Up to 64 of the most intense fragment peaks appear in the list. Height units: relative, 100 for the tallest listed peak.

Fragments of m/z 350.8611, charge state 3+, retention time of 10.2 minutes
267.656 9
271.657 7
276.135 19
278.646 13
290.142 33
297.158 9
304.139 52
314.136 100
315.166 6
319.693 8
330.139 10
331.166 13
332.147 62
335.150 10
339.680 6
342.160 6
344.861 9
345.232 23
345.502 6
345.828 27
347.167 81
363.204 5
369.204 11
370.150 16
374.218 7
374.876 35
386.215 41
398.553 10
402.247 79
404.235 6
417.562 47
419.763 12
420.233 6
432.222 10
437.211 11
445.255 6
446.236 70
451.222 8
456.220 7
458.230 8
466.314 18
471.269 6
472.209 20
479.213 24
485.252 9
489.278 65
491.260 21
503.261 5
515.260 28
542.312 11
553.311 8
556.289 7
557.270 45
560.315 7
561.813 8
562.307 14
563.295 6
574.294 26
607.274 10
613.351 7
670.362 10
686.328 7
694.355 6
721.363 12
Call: SKFGAASGVAR (0.90)
PTMs: none
Chemical formula: C45H75N15O14
Calculated mass: 1049.5618 Da
Error: -0.3 ppm
Protein: Transketolase (tkt, Q1CVV7)
Protein positions: 544-554
Organism: Myxococcus xanthus
Precursor neutral mass: 1049.561 Da
Stretches of unproven order: S1-F3, G4-A5, G8-R11
Fragment ions: 271.657 is y6-H2O^2; 344.861 is precursor-H2O^3; 363.204 is b3; 402.247 is y4; 471.269 is y5-H2O; 489.278 is y5; 491.260 is b5; 542.312 is y6-H2O; 560.315 is y6; 562.307 is b6; 613.351 is y7-H2O; 670.362 is y8-H2O

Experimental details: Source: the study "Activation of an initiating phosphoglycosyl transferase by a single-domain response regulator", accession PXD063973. Taxon: Myxococcus xanthus DK 1622. Sample conditions: strain: DK1622 background; material: cells. The proteins had been digested by trypsin. Tandem mass spectra were obtained on Orbitrap Exploris 480 by means of HCD fragmentation.